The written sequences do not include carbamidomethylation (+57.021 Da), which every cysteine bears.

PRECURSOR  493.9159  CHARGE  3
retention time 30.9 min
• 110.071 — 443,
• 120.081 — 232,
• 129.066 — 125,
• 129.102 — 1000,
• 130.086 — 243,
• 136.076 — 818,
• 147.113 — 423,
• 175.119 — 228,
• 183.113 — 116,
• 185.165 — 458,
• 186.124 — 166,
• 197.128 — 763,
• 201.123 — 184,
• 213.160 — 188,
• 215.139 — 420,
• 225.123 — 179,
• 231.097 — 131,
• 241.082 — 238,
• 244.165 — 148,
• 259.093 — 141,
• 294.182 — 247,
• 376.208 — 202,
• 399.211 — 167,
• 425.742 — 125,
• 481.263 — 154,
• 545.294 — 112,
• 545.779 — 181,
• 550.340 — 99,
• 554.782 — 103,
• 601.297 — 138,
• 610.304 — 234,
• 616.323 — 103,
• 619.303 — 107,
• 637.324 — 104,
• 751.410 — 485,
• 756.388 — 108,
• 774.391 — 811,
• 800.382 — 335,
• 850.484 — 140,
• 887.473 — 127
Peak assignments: 147.113 = y1 +K, 550.340 = y4 +FQK, 751.410 = y6 +SN, 376.208 = y6^2, 850.484 = y7 +V, 425.742 = y7^2, 554.782 = y9^2 +EE, 619.303 = y10^2 +E, 129.102 = y1-H2O, 130.086 = y1-NH3, 481.263 = y8-H2O^2, 545.779 = y9-H2O^2, 610.304 = y10-H2O^2, 225.123 = b2-H2O, 215.139 = a2, 120.081 = imm(F)
Sequences that fit:
* ELEEEVSNFQKK [99%]
PTMs: none; Molecular formula: C64H102N16O24; Error: +0.4 ppm; Bonds covered: 6 of 11; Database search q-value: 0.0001; Protein: Septin-11 (Septin11, Q8C1B7); Location: 387-398; Protein's organism: Mus musculus; Order taken from the database: E1-L2, S7-N8, F9-K11

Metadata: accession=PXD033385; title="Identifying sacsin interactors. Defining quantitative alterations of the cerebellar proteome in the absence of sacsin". Species in the dataset: Homo sapiens and Mus musculus. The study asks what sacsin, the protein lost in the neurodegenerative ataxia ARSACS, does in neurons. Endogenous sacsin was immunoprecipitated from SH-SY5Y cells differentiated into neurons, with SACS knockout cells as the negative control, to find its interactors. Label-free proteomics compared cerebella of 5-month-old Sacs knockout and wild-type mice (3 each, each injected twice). Sample details: strain: C57BL/6; material: cerebellum; genotype: Sacs knockout; extract: whole tissue lysate (8 M urea); method: Orbitrap Exploris 480. Proteolysis was carried out with trypsin. The peptide ions were fragmented by HCD.